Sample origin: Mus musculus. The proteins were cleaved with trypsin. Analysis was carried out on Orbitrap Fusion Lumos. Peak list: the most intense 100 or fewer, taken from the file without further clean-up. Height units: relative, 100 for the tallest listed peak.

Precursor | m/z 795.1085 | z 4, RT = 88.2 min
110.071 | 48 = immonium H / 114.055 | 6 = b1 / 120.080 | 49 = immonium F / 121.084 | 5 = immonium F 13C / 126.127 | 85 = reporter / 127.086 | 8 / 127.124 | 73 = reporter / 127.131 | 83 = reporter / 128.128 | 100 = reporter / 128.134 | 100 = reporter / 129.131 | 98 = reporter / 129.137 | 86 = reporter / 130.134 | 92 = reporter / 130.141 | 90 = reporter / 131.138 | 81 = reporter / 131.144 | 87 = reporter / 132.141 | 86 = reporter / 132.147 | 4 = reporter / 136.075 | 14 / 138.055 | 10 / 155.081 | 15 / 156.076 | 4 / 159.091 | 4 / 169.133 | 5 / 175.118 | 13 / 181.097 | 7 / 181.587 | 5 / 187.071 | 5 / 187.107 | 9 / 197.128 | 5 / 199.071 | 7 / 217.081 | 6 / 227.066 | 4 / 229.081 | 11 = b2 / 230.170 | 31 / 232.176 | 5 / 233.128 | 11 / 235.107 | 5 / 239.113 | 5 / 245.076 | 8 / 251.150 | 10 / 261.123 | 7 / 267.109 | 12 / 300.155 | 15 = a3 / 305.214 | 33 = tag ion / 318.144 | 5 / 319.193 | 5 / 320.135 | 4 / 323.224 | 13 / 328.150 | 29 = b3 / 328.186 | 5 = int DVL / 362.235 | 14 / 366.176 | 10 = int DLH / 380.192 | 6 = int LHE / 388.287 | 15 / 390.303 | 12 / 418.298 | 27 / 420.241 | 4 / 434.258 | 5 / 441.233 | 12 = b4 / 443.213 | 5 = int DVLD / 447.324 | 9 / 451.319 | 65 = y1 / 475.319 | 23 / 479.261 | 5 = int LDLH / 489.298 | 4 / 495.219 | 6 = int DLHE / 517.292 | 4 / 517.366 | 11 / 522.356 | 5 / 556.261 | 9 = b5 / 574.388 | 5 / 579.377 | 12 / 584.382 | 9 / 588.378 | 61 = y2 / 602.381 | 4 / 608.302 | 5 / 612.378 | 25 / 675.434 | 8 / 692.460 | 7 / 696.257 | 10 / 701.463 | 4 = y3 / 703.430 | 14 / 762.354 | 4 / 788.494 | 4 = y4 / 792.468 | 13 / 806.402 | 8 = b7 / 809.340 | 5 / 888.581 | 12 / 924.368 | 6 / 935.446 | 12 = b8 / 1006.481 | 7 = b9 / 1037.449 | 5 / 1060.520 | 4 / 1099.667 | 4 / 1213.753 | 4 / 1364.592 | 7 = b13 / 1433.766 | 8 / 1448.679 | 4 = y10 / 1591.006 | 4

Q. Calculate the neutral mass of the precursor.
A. 3176.405 Da, the result of (m/z minus 1.00728) times 4.

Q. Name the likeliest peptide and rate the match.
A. (ac)-ADVLDLHEAGGEDFAM(ox)DEDGDESIHK(tmtpro) - high

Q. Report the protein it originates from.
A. RNA-binding protein 8A (Rbm8a, Q9CWZ3), residues 2 to 27 (shared; other genes: 2).